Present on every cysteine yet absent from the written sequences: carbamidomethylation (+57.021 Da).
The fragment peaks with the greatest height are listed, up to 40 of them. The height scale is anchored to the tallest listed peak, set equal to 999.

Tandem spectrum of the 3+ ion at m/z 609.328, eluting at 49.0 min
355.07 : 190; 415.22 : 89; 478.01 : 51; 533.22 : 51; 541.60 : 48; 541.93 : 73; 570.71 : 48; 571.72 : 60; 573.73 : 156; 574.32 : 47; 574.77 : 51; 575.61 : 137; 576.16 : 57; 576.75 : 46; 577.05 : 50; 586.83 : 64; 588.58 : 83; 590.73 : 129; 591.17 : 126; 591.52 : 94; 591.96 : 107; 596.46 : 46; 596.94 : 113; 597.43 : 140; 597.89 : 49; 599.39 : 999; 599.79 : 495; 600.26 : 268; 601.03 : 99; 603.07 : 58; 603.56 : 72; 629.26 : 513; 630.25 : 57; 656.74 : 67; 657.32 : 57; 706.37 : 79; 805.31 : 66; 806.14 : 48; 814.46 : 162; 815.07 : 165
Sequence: TPSEVDPKQLQDLSIR
Conf.: 90%
Modified residues: none | Theoretical neutral mass: 1824.9581 Da | Share of listed intensity explained: 36% | Bond coverage: 3 of 15 | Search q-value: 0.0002 | Measured neutral mass: 1824.962 Da | Residues whose order the peaks leave open: T1-P2, S3-E4, V5-D6, P7-R16
Peaks accounted for:
y10 2+	599.39
b6	629.26
y14 2+	814.46
b4	415.22
y12 2+	706.37
b6 isotope	630.25

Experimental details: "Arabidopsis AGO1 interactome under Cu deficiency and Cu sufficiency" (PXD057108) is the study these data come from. In terms of species, the sample is from Arabidopsis thaliana. Recorded for this sample: strain: Col-0; material: seedlings; time: 12 days growth; extract: Strep-Tactin affinity purification of TST-AGO1 complexes. Digestion of the proteins employed trypsin. Spectra were recorded on Orbitrap Fusion using CID fragmentation. Low-resolution MS/MS; allow 0.5 m/z on fragment masses.